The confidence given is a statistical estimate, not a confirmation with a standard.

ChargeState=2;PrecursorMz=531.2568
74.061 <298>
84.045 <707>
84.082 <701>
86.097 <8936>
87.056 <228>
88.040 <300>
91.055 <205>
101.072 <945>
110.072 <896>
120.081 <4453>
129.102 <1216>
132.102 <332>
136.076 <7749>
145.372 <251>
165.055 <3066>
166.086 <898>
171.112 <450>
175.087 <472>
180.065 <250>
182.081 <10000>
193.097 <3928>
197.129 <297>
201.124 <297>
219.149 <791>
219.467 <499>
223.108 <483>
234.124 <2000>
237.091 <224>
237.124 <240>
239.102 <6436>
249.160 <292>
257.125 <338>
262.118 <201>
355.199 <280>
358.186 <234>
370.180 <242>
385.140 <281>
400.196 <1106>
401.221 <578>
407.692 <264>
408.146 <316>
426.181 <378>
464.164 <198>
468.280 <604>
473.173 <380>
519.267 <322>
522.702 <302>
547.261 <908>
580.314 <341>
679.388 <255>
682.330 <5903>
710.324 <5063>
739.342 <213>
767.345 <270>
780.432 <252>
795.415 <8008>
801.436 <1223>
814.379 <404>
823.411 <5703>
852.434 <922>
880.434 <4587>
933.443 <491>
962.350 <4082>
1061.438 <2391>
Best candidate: GADRFYLGY
Estimated confidence: very high, 99%
Other possibilities: nothing close
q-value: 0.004; Organism: Homo sapiens; Observed mass: 1060.499 Da; Residues whose order the peaks leave open: G1-A2, D3-R4
Assignments:
86.097 → imm(L/I)
88.040 → imm(D)
101.072 → a2
120.081 → imm(F)
136.076 → imm(Y)
171.112 → int(LG)
182.081 → y1
239.102 → y2
400.196 → b4
519.267 → a5
547.261 → b5
682.330 → a6
710.324 → b6
795.415 → a7
823.411 → b7
852.434 → a8
880.434 → b8
933.443 → y7

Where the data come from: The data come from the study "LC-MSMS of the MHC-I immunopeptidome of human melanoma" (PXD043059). Sampled organism(s): Homo sapiens. The sample: extract: MHC class I immunoprecipitated peptides. These peptides were analyzed without prior protease digestion. Instrument | orbitrap.